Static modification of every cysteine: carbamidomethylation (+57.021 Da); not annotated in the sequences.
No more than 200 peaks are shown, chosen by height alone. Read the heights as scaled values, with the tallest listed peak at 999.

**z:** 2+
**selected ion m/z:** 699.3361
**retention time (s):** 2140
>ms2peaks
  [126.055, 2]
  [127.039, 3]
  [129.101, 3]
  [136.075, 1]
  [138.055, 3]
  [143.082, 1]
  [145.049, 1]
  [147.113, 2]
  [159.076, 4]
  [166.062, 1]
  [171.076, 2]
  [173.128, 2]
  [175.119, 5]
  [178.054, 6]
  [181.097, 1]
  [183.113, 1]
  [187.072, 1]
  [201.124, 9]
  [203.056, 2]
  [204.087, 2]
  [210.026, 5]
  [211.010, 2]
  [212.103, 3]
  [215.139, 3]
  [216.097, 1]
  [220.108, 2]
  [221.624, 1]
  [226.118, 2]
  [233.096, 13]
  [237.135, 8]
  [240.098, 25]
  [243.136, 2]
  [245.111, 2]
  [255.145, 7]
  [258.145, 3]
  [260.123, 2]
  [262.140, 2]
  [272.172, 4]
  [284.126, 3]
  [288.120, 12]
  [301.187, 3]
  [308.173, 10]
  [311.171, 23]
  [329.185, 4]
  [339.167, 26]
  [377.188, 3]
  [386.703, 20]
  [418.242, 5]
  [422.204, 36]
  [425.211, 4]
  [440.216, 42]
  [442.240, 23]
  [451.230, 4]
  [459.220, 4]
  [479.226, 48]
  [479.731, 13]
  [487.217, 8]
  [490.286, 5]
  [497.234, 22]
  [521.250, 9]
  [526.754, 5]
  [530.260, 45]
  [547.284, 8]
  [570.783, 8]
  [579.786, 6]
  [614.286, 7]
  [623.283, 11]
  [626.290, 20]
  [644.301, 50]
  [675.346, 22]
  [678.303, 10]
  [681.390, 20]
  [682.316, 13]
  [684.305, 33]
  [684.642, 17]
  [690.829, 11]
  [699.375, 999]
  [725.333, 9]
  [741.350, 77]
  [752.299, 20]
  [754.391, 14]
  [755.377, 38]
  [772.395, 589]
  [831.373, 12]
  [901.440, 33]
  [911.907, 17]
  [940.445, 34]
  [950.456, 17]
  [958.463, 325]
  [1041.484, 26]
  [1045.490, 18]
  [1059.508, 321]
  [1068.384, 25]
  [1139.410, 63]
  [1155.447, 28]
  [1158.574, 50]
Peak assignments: y1 147.113, y2 262.140, y3 418.242, y4 547.284, y5 675.346, y6 772.395, y6++ 386.703, y7 901.440, y7++ 451.230, y8 958.463, y9 1059.508, y9++ 530.260, y10 1158.574, y10++ 579.786, b2 240.098, b3 339.167, b4 440.216, b5 497.234, b6 626.290, y1-H2O 129.101, y2-NH3 245.111, y6-H2O 754.391, y6-NH3 755.377, y8-H2O 940.445, y9-H2O 1041.484, y9-H2O++ 521.250, y10-H2O++ 570.783, b4-H2O 422.204, b5-H2O 479.226, a2 212.103, a3 311.171, precursor-NH3++ 690.829, internal TG 159.076, internal VT-CO 173.128, internal VT-H2O 183.113, internal GE 187.072, internal VT 201.124, internal PQ 226.118, internal VTG 258.145, internal GEP 284.126, internal TGE 288.120, internal QVT 329.185
Candidates, best first:
#1 (-17.03)-QQVTGEPQERDK | 99%
PTMs: cyclisation to pyroglutamate on the N-terminus
Elemental formula: C57H92N18O23
Cleavages seen: 10 of 11
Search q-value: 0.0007
Protein match: Alpha-hemoglobin-stabilizing protein (AHSP, Q9NZD4)
Taxon: Homo sapiens
Stretches of unproven order: Q1-Q2

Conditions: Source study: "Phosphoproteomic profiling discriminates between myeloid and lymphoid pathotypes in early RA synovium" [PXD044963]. The sample is from Homo sapiens. Recorded for this sample: material: synovial tissue biopsy; clinical group: rheumatoid arthritis, lymphoid pathotype; treatment: none (treatment-naive); extract: total proteome. Proteolysis: trypsin. Recorded on Q Exactive.